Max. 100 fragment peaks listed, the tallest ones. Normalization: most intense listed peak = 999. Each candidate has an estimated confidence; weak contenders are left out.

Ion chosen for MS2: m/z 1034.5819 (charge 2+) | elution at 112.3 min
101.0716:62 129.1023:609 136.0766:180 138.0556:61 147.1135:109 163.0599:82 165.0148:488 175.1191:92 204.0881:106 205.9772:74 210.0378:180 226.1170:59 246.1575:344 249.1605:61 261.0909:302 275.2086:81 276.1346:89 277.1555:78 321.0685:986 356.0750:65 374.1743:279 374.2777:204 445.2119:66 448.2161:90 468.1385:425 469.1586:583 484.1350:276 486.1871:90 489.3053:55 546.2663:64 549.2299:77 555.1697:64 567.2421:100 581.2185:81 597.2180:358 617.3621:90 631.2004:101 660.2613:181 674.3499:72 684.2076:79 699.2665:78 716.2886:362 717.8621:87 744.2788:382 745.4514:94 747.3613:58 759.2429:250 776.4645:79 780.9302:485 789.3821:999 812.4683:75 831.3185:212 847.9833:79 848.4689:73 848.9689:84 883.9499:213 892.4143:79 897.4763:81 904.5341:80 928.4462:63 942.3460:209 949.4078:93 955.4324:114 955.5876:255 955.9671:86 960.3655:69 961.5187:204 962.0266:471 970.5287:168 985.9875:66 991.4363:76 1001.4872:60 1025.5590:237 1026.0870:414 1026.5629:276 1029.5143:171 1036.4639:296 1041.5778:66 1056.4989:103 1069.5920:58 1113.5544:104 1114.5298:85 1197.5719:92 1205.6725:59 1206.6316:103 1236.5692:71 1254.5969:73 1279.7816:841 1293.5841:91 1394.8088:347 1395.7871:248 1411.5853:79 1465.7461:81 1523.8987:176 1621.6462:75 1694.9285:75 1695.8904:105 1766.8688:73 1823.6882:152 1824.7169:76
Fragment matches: {"y1": 147.1135, "y2": 275.2086, "y3": 374.2777, "y4": 489.3053, "y5": 617.3621, "y6": 745.4514, "y8": 955.5876, "y11": 1279.7816, "y12": 1394.8088, "y14²⁺": 812.4683, "y15²⁺": 847.9833, "y16²⁺": 904.5341, "b2": 261.0909, "b3": 374.1743, "b4": 445.2119, "b5": 546.2663, "b6": 674.3499, "b7": 789.3821, "b10": 1113.5544, "b16²⁺": 897.4763, "b17²⁺": 961.5187, "y1-H2O": 129.1023, "prec-H2O²⁺": 1025.5590, "immonium Q": 101.0716}
Leading candidate: MEIATKDPLNPIKQDVKK
Assignment confidence: very high
PTMs: none
Chemical formula: C91H158N24O28S
Intensity explained: 30%
Backbone bonds with an ion: 13 of 17
Protein: Inorganic pyrophosphatase (PPA1, Q15181)

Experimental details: The sample derives from Homo sapiens. HLA class I complexes immunoaffinity purified from cells, peptides eluted; some samples SILAC labelled or SCX fractionated; LC-MS/MS on Q Exactive. Conditions of this sample: strain: HCC1937; material: cells; extract: HLA class I bound peptides (immunoprecipitation); method: Q Exactive. Which fragmentation method? HCD.